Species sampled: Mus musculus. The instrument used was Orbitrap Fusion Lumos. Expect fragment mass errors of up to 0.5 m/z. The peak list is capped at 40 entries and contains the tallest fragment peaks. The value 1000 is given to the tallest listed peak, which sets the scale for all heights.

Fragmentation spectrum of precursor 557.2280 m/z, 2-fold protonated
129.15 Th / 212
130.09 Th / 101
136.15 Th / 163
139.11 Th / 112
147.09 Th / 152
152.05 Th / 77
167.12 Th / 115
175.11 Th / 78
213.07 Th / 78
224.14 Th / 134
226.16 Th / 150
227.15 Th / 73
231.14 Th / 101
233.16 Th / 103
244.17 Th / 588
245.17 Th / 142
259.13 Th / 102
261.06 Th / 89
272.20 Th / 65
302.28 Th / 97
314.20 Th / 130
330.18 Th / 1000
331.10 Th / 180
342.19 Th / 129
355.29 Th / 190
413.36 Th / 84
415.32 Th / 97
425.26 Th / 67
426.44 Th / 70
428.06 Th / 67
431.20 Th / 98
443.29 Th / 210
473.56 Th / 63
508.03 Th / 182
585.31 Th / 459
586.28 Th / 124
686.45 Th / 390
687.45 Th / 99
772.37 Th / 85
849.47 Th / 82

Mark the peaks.
| m/z | ion |
|---|---|
| 129.15 | y1-H2O |
| 136.15 | Y immonium |
| 147.09 | y1 |
| 167.12 | b2-H3PO4 |
| 226.16 | y2-H2O |
| 244.17 | y2 |
| 330.18 | b3-H3PO4 |
| 355.29 | y3-H2O |
| 425.26 | y7++ |
| 428.06 | b3 |
| 431.20 | b4-H3PO4 |
| 473.56 | y8++ |
| 585.31 | y5 |
| 586.28 | y5 isotope |
| 686.45 | y6 |
| 687.45 | y6 isotope |
| 772.37 | b7-H3PO4 |
| 849.47 | y7 |

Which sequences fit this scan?
S(+79.97)PYTPDEPK
ID confidence: secure, 99%
Close rivals: none